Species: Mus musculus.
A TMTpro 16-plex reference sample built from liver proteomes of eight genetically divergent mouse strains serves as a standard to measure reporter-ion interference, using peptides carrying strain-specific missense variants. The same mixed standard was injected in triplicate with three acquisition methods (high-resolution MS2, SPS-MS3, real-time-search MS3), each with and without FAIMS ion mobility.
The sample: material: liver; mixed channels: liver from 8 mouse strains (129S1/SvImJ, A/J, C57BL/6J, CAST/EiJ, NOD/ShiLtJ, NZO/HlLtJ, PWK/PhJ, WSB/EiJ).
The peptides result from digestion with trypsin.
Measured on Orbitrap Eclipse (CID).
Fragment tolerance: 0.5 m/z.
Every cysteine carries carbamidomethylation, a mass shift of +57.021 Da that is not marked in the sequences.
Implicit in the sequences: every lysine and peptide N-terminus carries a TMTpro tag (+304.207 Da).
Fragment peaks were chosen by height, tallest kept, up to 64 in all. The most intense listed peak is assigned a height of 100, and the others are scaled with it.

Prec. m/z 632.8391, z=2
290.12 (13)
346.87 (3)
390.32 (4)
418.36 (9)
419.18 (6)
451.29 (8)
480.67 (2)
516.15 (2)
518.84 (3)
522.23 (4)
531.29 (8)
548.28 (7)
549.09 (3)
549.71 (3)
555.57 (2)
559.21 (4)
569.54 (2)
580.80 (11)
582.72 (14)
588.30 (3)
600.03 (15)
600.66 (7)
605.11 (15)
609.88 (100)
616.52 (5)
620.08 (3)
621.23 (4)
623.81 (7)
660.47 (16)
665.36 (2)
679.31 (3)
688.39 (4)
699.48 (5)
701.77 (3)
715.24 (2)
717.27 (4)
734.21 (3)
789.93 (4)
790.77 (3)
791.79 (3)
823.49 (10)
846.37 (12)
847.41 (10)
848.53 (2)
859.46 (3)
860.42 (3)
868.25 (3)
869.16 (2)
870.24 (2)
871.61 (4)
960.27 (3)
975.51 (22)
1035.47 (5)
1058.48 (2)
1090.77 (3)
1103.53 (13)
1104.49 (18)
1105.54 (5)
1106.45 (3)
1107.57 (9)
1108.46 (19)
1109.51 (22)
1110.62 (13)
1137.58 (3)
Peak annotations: [(290.12, "y2"), (390.32, "a1"), (418.36, "b1"), (548.28, "y4"), (549.09, "y4 iso1"), (588.30, "y5-NH3"), (605.11, "y5"), (660.47, "b3"), (699.48, "b4-H2O"), (734.21, "y6"), (846.37, "b5"), (975.51, "b6")]
Likeliest peptide: LLEGEES(+27.99)R
Est. probability: 90%
Mass error: +0.4 ppm
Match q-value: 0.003
Observed mass: 1263.664 Da
Residues whose order the peaks leave open: S7-R8